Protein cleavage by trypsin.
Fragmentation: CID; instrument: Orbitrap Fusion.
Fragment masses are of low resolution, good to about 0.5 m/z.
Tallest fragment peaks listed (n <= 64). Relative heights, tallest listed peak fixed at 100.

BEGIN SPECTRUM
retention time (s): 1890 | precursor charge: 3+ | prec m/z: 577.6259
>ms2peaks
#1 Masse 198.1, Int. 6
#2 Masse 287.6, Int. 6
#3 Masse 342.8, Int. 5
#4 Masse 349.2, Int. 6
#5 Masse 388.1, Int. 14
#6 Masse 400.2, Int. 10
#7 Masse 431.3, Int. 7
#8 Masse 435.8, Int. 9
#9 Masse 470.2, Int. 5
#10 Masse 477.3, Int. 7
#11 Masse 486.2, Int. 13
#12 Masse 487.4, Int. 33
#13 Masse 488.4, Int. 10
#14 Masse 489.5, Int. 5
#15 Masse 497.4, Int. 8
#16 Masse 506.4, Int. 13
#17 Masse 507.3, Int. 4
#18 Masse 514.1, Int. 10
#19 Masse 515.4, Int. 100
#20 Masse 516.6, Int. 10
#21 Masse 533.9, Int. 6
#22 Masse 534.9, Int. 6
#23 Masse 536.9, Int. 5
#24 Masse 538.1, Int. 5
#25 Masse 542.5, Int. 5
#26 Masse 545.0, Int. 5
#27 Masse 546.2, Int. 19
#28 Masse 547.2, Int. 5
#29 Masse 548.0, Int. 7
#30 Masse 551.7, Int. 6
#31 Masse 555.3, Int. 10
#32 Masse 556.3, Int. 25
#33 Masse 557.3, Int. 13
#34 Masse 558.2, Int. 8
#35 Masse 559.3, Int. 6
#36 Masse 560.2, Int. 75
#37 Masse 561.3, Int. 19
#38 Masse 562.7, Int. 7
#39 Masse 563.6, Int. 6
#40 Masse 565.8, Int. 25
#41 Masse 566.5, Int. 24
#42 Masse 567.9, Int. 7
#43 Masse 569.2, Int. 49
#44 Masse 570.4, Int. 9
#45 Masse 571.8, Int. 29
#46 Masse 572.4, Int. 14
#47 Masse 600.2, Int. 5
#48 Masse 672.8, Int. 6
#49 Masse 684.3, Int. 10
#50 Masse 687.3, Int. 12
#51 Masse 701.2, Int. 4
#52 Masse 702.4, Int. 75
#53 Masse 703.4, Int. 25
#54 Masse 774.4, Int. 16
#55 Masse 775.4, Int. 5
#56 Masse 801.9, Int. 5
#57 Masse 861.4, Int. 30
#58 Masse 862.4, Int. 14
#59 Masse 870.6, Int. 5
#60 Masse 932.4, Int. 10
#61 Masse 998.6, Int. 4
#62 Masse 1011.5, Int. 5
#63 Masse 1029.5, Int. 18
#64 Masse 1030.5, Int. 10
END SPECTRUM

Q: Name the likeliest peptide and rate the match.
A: (+229.16)-SAVSQPASSSNHSSR
How sure: 0.99

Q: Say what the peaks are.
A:
349.2: y3
388.1: b2 or y7^2
400.2: b6^2
431.3: y8^2
435.8: b7^2
486.2: y4
487.4: b3
488.4: b3+i
506.4: y10-H2O^2
515.4: y10^2
556.3: b4-H2O
571.8: precursor-H2O^3
600.2: y5
684.3: b5-H2O
687.3: y6
702.4: b5
703.4: b5+i
774.4: y7
775.4: y7+i
861.4: y8
862.4: y8+i
870.6: b7
932.4: y9
1029.5: y10
1030.5: y10+i

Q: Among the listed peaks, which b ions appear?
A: b3, b5, b6 and b7.

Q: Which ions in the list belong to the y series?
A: y3, y4, y5, y6, y7, y8, y9 and y10.